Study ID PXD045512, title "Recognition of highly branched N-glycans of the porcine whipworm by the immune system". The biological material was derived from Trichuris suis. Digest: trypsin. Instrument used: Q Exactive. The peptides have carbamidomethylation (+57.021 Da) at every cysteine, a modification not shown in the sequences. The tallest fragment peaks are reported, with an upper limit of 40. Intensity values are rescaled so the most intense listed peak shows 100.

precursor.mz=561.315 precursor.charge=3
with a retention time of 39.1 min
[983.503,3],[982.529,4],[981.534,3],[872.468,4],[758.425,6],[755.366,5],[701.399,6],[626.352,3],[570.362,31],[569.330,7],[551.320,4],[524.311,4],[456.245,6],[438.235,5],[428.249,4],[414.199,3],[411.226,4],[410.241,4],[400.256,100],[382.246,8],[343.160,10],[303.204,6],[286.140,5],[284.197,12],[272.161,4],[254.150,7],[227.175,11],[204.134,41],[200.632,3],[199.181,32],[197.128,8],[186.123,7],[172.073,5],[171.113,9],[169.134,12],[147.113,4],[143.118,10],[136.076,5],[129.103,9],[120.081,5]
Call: ILGLGDLGANGMGIPVGK
Assignment confidence: 0.99
Mods: none; Chemical formula: C74H128N20O22S; Precursor neutral mass: 1680.923 Da
Identified fragments:
- 400.26: y4
- 204.13: y2
- 199.18: a2
- 570.36: y6
- 169.13: internal PV-CO
- 284.20: b3
- 227.18: b2
- 143.12: internal LG-CO
- 343.16: internal GLGD
- 129.10: y1-H2O
- 171.11: internal LG
- 197.13: internal PV
- 382.25: y4-H2O
- 569.33: b6
- 254.15: internal PVG
- 186.12: y2-H2O
- 758.43: y8
- 303.20: y3
- 701.40: y7
- 286.14: internal LGD
- 172.07: internal NG
- 147.11: y1
- 982.53: b11 isotope
- 551.32: b6-H2O
- 872.47: y9
- 981.53: b11
- 200.63: y4 2+
- 983.50: y11-NH3